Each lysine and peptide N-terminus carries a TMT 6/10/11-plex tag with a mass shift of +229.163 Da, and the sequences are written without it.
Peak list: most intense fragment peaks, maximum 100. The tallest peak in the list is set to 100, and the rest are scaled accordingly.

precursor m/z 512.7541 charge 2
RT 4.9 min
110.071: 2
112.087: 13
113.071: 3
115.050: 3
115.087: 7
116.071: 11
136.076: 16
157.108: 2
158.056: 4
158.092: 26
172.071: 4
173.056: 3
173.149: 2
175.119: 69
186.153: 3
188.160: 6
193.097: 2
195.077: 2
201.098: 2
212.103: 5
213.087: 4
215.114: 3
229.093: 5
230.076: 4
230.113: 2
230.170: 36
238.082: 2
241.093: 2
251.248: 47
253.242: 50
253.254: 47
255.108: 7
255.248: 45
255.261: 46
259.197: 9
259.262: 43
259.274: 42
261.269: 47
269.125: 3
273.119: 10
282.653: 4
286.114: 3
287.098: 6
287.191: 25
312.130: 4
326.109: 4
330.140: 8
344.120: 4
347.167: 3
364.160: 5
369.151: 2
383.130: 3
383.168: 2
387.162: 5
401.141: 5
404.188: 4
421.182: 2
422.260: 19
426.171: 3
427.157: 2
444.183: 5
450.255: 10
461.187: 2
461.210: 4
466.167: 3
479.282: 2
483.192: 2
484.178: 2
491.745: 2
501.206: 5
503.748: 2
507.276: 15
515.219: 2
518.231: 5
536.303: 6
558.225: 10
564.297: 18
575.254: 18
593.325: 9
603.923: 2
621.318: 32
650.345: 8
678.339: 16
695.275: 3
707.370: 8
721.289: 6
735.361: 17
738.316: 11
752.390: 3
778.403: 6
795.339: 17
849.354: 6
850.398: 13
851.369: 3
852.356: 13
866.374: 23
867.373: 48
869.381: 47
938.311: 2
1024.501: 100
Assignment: GYGGGGGDR
Chance of being right: 0.99
Modified residues: only the fixed ones
Explained intensity: 45%
Protein's organism: Pisum sativum
Order not shown by the fragments: none
Fragment assignments: 175.12 y1 | 347.17 y3 | 404.19 y4 | 461.21 y5 | 518.23 y6 | 575.25 y7 | 738.32 y8 | 287.19 b1 | 450.26 b2 | 507.28 b3 | 564.30 b4 | 621.32 b5 | 678.34 b6 | 735.36 b7 | 157.11 y1-H2O | 158.09 y1-NH3 | 273.12 y2-NH3 | 330.14 y3-NH3 | 387.16 y4-NH3 | 444.18 y5-NH3 | 501.21 y6-NH3 | 558.23 y7-NH3 | 721.29 y8-NH3 | 259.20 a1 | 422.26 a2 | 479.28 a3 | 536.30 a4 | 593.33 a5 | 650.35 a6 | 707.37 a7 | 503.75 precursor-H2O²⁺ | 1024.50 precursor | 172.07 internal-GGG | 229.09 internal-GGGG | 230.08 internal-GGD | 287.10 internal-GGGD | 112.09 immonium R-NH3 | 136.08 immonium Y | 230.17 intact tag

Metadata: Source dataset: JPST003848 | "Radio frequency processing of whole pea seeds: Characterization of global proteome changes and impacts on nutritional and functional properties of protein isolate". Species: Lathyrus oleraceus subsp. oleraceus. Sample details: material: seed protein isolate. Cleavage enzyme: trypsin. Which instrument? Q Exactive.